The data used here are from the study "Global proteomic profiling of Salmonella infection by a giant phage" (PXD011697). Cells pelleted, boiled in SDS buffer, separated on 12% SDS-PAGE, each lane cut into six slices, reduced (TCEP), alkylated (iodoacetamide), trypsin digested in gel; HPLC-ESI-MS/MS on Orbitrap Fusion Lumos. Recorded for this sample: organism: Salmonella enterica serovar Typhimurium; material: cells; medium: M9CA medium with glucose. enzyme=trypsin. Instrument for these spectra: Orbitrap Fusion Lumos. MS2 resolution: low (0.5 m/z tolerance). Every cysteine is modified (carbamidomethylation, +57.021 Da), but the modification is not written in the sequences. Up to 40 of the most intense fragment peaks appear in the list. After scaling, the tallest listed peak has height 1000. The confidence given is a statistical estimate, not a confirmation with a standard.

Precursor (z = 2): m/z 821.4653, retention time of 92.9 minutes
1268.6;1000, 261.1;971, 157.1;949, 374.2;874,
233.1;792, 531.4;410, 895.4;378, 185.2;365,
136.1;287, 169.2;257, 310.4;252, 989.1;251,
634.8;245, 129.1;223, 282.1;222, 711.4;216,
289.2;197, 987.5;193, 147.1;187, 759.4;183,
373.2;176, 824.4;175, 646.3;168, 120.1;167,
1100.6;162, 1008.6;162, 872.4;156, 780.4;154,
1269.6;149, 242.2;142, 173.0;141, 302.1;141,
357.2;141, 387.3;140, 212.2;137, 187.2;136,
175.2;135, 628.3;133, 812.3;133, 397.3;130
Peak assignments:
y1+	175.2
y3+	373.2
y5+	531.4
y6+	646.3
y7+	759.4
y8+	872.4
y9+	987.5
y10+	1100.6
y12+	1268.6
y12++	634.8
b2+	261.1
b3+	374.2
y1-H2O+	157.1
y6-H2O+	628.3
b3-NH3+	357.2
a1+	120.1
a2+	233.1
parent-H2O++	812.3
Best candidate: M[Oxidation]IIPALDLIDGTVVR
Assignment confidence: confident, 99%
Formula: C73H128N18O22S; Error: -0.7 ppm; Matched intensity: 61%; Cleavages seen: 10 of 14; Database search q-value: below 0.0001; Residues whose order the peaks leave open: M1-I2, P4-A5, G11-T12